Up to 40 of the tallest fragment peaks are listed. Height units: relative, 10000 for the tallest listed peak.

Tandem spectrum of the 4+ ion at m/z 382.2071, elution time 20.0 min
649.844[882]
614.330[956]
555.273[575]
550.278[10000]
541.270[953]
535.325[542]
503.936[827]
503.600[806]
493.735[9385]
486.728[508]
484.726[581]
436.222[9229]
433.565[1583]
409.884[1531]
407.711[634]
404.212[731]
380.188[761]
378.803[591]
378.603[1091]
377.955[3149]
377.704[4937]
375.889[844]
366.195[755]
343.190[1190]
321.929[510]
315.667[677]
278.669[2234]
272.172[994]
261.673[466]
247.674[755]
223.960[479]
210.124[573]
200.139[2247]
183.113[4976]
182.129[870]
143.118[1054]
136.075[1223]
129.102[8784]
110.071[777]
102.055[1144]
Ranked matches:
1) QVAKLDGEEQRPR, probability 99%
Mods: none; Theoretical neutral mass: 1524.8009 Da; Precursor mass error: -1.0 ppm; Matched intensity: 64%; Source protein: Sulfite oxidase, mitochondrial (SUOX, P51687); Species: Homo sapiens; Precursor neutral mass: 1524.799 Da
Explained peaks:
- 272.17: y2
- 278.67: y4 2+
- 343.19: y5 2+
- 407.71: y6 2+
- 436.22: y7 2+
- 493.74: y8 2+
- 550.28: y9 2+
- 614.33: y10 2+
- 409.88: y10 3+
- 649.84: y11 2+
- 433.57: y11 3+
- 484.73: y8-H2O 2+
- 210.12: b2-H2O
- 261.67: b5-H2O 2+
- 200.14: a2
- 377.70: precursor-H2O 4+
- 377.96: precursor-NH3 4+
- 102.06: imm. E

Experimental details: The sample originates from Homo sapiens. How were the ions fragmented? By HCD.